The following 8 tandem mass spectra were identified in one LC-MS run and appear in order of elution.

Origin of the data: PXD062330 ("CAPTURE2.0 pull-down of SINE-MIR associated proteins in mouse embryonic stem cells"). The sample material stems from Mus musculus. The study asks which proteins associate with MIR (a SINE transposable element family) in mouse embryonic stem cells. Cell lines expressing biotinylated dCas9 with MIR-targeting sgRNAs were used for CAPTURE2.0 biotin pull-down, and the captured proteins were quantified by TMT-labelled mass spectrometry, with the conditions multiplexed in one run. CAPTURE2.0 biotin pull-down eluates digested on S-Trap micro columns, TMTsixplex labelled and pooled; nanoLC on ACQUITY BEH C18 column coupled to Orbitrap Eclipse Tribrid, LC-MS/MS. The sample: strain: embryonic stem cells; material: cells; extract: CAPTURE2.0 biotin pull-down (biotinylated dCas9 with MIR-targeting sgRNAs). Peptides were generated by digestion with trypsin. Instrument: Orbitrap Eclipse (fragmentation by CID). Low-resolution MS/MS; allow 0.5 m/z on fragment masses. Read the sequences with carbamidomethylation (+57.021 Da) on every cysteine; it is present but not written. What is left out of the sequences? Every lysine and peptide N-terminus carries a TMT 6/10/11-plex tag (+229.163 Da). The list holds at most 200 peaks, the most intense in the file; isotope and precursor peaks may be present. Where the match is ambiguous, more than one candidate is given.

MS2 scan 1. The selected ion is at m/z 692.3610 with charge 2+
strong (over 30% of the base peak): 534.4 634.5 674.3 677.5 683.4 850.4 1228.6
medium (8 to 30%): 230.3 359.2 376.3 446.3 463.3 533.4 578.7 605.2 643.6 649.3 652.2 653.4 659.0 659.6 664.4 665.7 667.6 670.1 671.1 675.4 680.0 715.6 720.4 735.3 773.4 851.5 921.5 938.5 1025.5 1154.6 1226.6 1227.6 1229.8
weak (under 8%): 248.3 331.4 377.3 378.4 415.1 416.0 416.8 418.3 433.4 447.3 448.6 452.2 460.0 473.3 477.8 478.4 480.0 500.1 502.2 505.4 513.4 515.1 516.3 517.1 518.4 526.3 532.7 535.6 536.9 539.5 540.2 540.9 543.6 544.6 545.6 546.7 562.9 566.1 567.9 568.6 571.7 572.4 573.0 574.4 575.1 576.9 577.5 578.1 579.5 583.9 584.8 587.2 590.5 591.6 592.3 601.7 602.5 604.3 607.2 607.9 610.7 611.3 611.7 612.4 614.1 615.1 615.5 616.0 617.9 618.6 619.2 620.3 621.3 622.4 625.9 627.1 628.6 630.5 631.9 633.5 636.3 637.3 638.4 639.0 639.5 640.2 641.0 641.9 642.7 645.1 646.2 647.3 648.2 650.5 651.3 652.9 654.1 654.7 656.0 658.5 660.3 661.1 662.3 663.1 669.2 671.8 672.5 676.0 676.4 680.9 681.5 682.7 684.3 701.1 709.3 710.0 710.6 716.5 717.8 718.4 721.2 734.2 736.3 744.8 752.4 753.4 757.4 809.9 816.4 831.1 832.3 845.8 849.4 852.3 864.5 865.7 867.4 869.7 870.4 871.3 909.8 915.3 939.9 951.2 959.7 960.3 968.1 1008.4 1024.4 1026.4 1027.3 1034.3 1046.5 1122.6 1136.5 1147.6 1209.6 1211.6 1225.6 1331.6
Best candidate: ESSMADASK - 99%
Modified residues: only the fixed ones
From protein: Paired amphipathic helix protein Sin3a (Sin3a, Q60520)
Matched peaks:
850.4: b6
534.4: y3
683.4: prec-H2O²⁺
1025.5: y8
938.5: y7
649.3: y4
735.3: b5
463.3: y2
664.4: b4
376.3: y1
359.2: b1
720.4: y5
446.3: b2
533.4: b3
921.5: b7
1026.4: y8 isotope
418.3: a2
650.5: y4 isotope
736.3: b5 isotope
505.4: a3
377.3: y1 isotope
721.2: y5 isotope

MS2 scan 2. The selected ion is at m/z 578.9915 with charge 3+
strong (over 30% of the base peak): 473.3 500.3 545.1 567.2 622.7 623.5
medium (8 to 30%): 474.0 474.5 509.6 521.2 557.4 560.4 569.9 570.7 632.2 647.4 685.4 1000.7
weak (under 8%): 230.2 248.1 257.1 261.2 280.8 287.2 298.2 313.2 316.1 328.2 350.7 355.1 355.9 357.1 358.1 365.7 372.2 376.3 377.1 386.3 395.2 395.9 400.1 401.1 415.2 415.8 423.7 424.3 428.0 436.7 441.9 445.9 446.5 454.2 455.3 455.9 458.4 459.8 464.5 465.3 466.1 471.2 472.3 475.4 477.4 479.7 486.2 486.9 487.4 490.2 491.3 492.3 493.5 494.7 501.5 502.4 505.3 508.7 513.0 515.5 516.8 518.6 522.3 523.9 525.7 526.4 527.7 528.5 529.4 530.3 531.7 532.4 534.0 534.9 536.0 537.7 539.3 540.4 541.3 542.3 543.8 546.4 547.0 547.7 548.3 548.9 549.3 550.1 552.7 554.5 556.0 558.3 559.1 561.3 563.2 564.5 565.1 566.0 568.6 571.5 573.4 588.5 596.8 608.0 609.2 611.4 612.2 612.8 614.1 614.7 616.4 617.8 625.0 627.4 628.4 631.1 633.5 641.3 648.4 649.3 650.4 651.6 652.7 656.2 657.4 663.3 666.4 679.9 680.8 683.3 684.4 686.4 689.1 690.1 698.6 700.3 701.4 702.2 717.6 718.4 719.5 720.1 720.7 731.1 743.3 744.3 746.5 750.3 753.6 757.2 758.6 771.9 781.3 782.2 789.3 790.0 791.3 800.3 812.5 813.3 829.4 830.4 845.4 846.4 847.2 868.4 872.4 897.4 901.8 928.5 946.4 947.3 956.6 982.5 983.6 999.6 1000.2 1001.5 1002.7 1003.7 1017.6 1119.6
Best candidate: SSGSTPVTAASSPK - 99%
Modified residues: only the fixed ones
From protein: Proliferation marker protein Ki-67 (Mki67, E9PVX6)
Matched peaks:
473.3: y2
545.1: b10²⁺
622.7: b12-H2O²⁺
500.3: b9-H2O²⁺
632.2: b12²⁺
509.6: b9²⁺
647.4: y4
474.0: b8²⁺
560.4: y3
588.5: b11²⁺
649.3: b5
845.4: b7
928.5: b8-H2O
530.3: b4-H2O
648.4: y4 isotope
548.3: b4
718.4: y5
846.4: b7 isotope
650.4: b5 isotope

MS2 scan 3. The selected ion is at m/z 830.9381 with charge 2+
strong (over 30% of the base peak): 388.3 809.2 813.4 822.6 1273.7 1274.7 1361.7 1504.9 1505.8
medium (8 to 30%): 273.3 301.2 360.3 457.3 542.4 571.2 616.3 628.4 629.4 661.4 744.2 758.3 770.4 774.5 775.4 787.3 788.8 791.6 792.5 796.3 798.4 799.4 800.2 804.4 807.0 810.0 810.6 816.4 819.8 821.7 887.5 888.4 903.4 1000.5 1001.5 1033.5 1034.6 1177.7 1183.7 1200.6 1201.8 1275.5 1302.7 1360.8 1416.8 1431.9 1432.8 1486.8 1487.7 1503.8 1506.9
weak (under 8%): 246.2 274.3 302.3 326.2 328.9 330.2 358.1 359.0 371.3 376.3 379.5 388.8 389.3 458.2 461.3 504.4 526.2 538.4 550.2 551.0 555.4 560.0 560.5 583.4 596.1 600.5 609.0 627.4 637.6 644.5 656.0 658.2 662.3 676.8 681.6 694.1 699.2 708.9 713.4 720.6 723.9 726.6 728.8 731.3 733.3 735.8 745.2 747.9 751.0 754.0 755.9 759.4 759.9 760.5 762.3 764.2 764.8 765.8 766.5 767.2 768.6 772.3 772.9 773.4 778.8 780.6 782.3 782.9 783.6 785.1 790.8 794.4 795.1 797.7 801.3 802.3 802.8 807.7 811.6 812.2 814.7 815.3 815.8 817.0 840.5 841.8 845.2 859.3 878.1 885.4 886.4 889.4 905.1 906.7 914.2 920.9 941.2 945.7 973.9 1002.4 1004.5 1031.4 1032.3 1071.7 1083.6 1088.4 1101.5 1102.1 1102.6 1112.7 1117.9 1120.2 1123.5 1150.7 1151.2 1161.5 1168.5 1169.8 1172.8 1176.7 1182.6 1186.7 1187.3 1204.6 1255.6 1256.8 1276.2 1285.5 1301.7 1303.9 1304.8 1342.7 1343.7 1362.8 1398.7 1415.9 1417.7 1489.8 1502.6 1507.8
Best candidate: ASPGSEELTVTNAR - 99%
Modified residues: only the fixed ones
Matched peaks:
1273.7: y12
1274.7: y12 isotope
388.3: b2
774.5: y7
887.5: b7
1360.8: y13
758.3: b6
301.2: b1
1000.5: b8
888.4: b7 isotope
1200.6: b10
360.3: a2 or y3
457.3: a3
629.4: b5
542.4: b4
1487.7: b13 isotope
903.4: y8
775.4: y7 isotope
661.4: y6
273.3: a1
1486.8: b13
1182.6: b10-H2O
1398.7: b12-NH3
1083.6: b9-H2O
246.2: y2
1176.7: y11
662.3: y6 isotope
461.3: y4
1342.7: y13-H2O
1301.7: b11
759.4: b6 isotope
1255.6: y12-H2O

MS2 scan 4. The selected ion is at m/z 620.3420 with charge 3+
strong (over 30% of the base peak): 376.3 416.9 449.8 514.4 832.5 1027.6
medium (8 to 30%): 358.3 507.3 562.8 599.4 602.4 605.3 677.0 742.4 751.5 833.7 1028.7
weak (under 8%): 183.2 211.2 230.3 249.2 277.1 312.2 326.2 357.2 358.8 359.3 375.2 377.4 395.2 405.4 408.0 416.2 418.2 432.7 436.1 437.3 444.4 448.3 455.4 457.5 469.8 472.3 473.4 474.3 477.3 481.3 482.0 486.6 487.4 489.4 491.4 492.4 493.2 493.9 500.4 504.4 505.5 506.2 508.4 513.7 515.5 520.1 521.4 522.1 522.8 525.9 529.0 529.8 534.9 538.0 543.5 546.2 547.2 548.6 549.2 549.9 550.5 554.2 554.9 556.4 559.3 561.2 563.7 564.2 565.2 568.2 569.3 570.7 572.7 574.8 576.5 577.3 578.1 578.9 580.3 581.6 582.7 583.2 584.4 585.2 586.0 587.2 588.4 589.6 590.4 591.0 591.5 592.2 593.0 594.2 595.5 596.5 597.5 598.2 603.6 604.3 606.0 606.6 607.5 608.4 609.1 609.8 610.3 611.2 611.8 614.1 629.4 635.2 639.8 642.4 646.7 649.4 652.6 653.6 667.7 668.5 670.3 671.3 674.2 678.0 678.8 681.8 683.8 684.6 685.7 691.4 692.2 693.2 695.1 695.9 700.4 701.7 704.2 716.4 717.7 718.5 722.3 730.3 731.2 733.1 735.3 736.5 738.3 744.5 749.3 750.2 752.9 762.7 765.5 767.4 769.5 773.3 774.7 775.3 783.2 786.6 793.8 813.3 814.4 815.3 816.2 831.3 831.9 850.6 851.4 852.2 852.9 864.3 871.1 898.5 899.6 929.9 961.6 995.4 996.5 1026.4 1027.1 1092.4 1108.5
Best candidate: QPPAQFEPLDMK - 99%
Modified residues: only the fixed ones
From protein: DNA replication licensing factor MCM7 (Mcm7, Q61881)
Matched peaks:
416.9: y5²⁺
832.5: y5
1027.6: b7
514.4: b7²⁺
376.3: y1
449.8: b6²⁺
507.3: y2
751.5: b5 or y11²⁺
677.0: b10²⁺
1028.7: b7 isotope
742.4: b11²⁺
562.8: b8²⁺
833.7: y5 isotope
358.3: b1
605.3: y3-NH3 or b4-H2O
554.9: y7²⁺
481.3: y6²⁺
898.5: b6
604.3: y3-H2O
377.4: y1 isotope
508.4: y2 isotope
961.6: y6
899.6: b6 isotope

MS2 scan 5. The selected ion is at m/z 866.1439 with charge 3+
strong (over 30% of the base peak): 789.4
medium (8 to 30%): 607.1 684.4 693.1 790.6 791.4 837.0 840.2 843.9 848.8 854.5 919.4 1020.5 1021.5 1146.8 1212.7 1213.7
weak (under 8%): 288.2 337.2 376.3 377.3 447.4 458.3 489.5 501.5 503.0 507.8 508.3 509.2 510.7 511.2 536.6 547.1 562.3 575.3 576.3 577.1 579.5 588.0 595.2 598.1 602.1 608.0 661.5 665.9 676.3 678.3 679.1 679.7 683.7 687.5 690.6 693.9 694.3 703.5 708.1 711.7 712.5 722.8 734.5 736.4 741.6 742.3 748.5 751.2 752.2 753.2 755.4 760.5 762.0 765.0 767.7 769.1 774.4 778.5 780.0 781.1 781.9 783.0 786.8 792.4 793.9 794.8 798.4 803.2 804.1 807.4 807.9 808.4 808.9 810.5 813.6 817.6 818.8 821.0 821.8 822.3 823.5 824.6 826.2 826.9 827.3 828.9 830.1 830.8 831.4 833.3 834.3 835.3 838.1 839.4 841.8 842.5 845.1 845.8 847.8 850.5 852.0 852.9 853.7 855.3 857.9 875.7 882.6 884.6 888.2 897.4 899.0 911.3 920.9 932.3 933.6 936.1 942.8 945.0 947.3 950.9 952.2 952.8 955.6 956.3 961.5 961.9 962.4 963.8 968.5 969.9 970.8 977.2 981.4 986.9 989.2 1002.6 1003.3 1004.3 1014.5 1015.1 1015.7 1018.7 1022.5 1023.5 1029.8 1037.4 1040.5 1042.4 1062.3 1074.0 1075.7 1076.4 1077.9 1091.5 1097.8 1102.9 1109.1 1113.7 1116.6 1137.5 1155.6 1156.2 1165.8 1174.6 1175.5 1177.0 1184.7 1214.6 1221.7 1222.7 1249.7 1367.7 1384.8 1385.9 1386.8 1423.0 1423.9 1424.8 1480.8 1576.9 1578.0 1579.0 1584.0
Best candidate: TDTMIQTPGPLPTPQLTSTVLR - 90%
Modified residues: only the fixed ones
From protein: Cohesin subunit SA-1 (Stag1, Q9D3E6)
Matched peaks:
789.4: y7 or y15²⁺
1020.5: b7
607.1: y11²⁺
693.1: b11²⁺
1212.7: y11
791.4: b5
919.4: b6
678.3: b4
1384.8: b11
1576.9: y15
1174.6: b9
575.3: y5
1014.5: y9
676.3: y6

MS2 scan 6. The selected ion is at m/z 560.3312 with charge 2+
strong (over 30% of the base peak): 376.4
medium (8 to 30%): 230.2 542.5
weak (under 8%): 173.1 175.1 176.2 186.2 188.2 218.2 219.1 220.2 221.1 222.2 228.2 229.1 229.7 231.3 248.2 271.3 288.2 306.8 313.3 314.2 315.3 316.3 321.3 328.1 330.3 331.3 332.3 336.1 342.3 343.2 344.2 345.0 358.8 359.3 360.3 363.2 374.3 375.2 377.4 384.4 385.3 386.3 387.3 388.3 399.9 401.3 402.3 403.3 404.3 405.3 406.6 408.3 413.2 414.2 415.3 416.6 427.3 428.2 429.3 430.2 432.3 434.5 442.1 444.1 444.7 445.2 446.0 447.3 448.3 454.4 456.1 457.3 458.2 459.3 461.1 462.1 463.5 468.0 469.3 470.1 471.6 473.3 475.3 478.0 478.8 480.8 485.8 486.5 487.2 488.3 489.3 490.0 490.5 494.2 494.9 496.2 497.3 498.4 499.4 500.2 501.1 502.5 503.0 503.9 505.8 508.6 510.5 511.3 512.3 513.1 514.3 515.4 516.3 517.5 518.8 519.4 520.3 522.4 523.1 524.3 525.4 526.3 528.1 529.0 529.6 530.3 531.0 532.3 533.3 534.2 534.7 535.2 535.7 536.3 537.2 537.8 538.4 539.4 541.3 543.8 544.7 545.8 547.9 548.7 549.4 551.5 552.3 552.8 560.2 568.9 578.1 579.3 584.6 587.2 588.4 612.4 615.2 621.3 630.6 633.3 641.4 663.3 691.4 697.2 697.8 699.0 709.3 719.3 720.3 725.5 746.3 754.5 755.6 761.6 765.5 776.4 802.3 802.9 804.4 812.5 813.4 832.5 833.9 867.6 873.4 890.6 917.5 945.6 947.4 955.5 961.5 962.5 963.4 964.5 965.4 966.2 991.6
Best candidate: NIMMLLR - 90%
Modified residues: only the fixed ones
From protein: Lymphocyte-specific helicase (Hells, Q60848)
Matched peaks:
832.5: b5
551.5: prec-H2O²⁺
945.6: b6
719.3: b4
588.4: b3
720.3: b4 isotope

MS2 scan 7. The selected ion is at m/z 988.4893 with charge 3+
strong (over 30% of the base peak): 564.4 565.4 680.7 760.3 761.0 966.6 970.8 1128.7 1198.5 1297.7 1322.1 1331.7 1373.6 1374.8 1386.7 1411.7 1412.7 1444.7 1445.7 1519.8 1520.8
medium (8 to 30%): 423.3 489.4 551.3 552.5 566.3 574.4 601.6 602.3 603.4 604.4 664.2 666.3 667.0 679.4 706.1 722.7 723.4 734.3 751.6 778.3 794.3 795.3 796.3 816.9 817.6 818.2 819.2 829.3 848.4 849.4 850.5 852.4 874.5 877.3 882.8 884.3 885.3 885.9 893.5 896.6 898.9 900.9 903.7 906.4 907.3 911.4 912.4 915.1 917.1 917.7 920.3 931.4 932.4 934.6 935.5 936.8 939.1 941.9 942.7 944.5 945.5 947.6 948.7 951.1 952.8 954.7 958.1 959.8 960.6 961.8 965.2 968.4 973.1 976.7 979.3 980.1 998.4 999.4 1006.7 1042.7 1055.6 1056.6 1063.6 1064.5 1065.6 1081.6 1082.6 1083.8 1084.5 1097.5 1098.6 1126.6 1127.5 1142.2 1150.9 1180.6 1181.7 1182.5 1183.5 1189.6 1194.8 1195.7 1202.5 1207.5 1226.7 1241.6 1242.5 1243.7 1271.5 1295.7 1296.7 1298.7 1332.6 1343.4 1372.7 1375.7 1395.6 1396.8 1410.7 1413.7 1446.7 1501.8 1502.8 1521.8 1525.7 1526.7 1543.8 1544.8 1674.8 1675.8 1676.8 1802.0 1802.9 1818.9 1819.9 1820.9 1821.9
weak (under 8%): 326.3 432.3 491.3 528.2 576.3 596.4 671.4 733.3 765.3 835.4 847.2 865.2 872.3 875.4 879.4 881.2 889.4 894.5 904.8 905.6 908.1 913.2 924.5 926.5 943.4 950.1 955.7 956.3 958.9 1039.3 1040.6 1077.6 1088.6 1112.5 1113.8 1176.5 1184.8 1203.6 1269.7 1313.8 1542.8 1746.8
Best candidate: QQYEGYGFEIPDILDSNTLQTFR - 90%
Modified residues: only the fixed ones
From protein: Translation machinery-associated protein 16 (Tma16, Q9CR02)
Matched peaks:
1444.7: b10
1445.7: b10 isotope
1519.8: y13
966.6: y8
760.3: y13²⁺ or b4-H2O
1322.1: b21²⁺
1520.8: y13 isotope
1331.7: b9
1081.6: y9
551.3: y4
1332.6: b9 isotope
423.3: y3
1194.8: y10
1082.6: y9 isotope
1055.6: b7
998.4: b6
1195.7: y10 isotope
1150.9: b18²⁺
1056.6: b7 isotope
552.5: y4 isotope
1063.6: y9-H2O
835.4: b5
879.4: y7

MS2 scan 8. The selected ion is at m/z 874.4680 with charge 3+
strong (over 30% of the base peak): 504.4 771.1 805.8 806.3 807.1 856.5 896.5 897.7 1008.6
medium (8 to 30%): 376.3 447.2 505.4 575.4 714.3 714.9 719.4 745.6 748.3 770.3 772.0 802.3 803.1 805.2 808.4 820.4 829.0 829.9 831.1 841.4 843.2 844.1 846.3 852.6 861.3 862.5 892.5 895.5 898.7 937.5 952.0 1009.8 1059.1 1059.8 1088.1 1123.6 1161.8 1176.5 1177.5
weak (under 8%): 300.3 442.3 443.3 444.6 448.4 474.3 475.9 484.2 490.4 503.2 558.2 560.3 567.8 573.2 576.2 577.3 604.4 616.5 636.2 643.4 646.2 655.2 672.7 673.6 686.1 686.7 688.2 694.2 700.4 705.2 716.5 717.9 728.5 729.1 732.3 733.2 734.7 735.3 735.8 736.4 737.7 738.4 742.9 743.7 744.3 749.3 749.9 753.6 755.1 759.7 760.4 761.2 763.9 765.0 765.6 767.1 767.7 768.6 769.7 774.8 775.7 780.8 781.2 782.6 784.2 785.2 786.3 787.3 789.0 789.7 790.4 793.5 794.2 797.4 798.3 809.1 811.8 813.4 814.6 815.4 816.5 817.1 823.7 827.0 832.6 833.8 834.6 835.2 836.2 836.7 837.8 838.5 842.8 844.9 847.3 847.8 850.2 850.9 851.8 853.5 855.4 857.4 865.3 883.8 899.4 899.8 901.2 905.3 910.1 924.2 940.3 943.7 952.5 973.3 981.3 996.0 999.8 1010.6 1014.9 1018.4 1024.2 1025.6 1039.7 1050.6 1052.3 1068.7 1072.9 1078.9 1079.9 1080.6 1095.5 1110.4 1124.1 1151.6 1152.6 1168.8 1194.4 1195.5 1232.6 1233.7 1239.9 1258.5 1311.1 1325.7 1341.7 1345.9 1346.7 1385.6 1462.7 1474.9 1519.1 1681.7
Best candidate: VINDIFSDVLEEGELDVEK - 90%
Modified residues: only the fixed ones
From protein: Anillin (Anln, Q8K298)
Matched peaks:
895.5: b14²⁺
376.3: y1
802.3: y12²⁺ or b12²⁺
846.3: y13²⁺
1059.1: b17²⁺
1123.6: b18²⁺
719.4: y4
831.1: b13²⁺
952.0: b15²⁺
1232.6: b9
832.6: y5
604.4: y3
1233.7: b9 isotope
1474.9: b11
833.8: y5 isotope
442.3: b2